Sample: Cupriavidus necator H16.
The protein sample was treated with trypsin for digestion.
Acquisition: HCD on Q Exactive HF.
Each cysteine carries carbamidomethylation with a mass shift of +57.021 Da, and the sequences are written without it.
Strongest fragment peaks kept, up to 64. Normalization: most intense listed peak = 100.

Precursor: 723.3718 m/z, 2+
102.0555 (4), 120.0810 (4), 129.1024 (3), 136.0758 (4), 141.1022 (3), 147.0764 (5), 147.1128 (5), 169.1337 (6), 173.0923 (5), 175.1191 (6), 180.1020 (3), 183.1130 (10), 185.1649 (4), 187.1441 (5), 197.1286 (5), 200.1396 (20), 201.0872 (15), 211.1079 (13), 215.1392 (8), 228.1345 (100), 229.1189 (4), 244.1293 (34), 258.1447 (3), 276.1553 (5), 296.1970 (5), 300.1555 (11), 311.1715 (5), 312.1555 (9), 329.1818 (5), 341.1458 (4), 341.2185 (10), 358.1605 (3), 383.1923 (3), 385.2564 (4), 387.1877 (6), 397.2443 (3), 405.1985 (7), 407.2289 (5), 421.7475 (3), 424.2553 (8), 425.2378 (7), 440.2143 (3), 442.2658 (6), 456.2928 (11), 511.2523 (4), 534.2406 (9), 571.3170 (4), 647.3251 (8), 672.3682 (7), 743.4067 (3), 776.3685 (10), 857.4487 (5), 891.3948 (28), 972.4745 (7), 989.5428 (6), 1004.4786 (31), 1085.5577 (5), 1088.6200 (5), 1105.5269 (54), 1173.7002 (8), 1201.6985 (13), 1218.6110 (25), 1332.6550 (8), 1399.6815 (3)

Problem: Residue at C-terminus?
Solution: Lysine, K.

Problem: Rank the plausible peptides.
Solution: INITLN(+0.98)ELEEEK
Confidence: 0.99
Runners-up: none

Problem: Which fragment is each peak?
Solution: 147.1128 -> y1, 276.1553 -> y2, 405.1985 -> y3, 534.2406 -> y4, 647.3251 -> y5, 776.3685 -> y6, 891.3948 -> y7, 1004.4786 -> y8, 1105.5269 -> y9, 1218.6110 -> y10, 1332.6550 -> y11, 228.1345 -> b2, 341.2185 -> b3, 442.2658 -> b4, 129.1024 -> y1-H2O, 258.1447 -> y2-H2O, 387.1877 -> y3-H2O, 211.1079 -> b2-NH3, 424.2553 -> b4-H2O, 425.2378 -> b4-NH3, 200.1396 -> a2, 187.1441 -> internal IT-CO, 197.1286 -> internal IT-H2O, 215.1392 -> internal IT, 229.1189 -> internal LN(+0.98), 311.1715 -> internal NIT-H2O, 329.1818 -> internal NIT, 358.1605 -> internal LN(+0.98)E, 102.0555 -> imm. E